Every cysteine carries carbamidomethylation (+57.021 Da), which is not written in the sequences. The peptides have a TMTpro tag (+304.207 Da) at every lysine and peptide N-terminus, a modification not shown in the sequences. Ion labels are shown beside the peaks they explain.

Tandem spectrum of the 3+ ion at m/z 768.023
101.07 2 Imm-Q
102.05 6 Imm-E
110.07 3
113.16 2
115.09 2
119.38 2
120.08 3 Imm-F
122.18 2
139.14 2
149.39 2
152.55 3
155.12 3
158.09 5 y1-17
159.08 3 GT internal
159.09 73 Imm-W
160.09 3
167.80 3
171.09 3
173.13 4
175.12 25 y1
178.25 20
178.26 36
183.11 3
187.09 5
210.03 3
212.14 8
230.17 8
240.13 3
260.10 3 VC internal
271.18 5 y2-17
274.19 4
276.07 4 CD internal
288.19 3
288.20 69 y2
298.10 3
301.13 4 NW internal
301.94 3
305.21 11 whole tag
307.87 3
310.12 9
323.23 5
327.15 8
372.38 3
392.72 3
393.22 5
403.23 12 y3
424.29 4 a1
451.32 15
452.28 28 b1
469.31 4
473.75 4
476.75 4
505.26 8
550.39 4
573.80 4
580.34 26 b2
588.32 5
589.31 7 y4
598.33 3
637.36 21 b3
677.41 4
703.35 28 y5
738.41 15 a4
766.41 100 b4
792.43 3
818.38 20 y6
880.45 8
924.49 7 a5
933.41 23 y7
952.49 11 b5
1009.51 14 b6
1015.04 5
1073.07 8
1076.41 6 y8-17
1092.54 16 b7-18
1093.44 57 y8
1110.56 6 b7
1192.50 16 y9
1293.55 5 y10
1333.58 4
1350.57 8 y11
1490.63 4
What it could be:
#1 FQGEWGTVCDDNWDLR 0.99
Calculated monoisotopic mass: 2301.0445 Da
Cleavages seen: 15 of 15
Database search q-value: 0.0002
Protein: Scavenger receptor cysteine-rich type 1 protein M130 (Cd163, Q2VLH6)
Residues: 282-297
Taxon: Mus musculus

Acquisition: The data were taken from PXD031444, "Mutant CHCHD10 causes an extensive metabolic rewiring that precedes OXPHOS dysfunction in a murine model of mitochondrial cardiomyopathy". The sample comes from Mus musculus. Sample conditions: material: heart. The protease here was trypsin. Instrument: Orbitrap Fusion Lumos (fragmentation by HCD).